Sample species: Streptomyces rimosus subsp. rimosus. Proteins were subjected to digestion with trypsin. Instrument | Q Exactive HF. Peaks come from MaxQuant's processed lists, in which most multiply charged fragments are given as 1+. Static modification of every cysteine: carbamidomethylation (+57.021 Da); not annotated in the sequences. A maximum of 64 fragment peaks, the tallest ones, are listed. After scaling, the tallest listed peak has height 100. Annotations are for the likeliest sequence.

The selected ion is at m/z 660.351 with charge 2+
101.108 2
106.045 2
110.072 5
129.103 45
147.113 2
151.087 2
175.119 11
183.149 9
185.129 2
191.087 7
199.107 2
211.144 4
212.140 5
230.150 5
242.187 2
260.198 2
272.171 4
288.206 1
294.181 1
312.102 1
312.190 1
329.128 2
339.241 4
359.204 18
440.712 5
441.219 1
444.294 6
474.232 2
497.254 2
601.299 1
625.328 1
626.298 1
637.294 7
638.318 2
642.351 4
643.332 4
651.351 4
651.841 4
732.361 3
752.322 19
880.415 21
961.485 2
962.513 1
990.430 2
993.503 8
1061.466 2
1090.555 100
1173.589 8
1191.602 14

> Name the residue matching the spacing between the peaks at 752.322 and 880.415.
The gap equals 128.093 and corresponds to lysine (K), which has a residue mass of 128.095.

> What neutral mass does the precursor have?
That works out to 1318.687 Da: (m/z − 1.00728) × 2.

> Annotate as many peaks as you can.
1090.555 -> y9; 880.415 -> y7; 752.322 -> y6; 359.204 -> y3; 1191.602 -> y10; 175.119 -> y1; 183.149 -> internal PL-CO; 993.503 -> y8; 1173.589 -> y10-H2O; 637.294 -> y5; 440.712 -> y7++; 230.150 -> b2; 212.140 -> b2-H2O; 651.351 -> prec-H2O++; 272.171 -> y2; 211.144 -> internal PL; 651.841 -> prec-NH3++; 339.241 -> internal PLK; 732.361 -> internal PLKDYD; 101.108 -> a1; 497.254 -> y8++; 199.107 -> internal TP; 242.187 -> internal LK; 474.232 -> y4; 294.181 -> internal TPL-H2O; 312.190 -> internal TPL

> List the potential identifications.
KTPLKDYDSPR (very strong)